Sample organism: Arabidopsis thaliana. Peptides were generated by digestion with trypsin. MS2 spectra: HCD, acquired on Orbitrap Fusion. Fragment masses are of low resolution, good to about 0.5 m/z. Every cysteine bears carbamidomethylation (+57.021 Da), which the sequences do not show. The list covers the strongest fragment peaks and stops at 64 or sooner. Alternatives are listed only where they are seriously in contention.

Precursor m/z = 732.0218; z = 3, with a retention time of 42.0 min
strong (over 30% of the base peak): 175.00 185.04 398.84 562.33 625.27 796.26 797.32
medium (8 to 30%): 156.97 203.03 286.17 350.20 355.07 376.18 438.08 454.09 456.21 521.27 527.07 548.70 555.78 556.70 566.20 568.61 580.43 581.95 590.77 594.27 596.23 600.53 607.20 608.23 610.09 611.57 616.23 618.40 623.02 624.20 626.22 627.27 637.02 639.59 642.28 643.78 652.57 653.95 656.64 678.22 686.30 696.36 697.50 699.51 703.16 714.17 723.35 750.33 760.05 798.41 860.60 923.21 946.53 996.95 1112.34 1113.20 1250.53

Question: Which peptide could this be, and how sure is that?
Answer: TTTTASLIGVHGSGDPHADNSR (confident)

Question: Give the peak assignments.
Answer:
| m/z | ion |
|---|---|
| 175.00 | y1 |
| 376.18 | y3 |
| 562.33 | y5 |
| 350.20 | y6 2+ |
| 796.26 | y7 |
| 398.84 | y7 2+ |
| 456.21 | y8 2+ |
| 1112.34 | y11 |
| 556.70 | y11 2+ |
| 625.27 | y12 2+ |
| 703.16 | y14 2+ |
| 760.05 | y15 2+ |
| 203.03 | b2 |
| 642.28 | b14 2+ |
| 607.20 | b19 3+ |
| 185.04 | b2-H2O |
| 797.32 | y7 iso1 |
| 1113.20 | y11 iso1 |

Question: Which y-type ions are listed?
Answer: y1, y3, y5, y6, y7, y8, y11, y12, y14 and y15.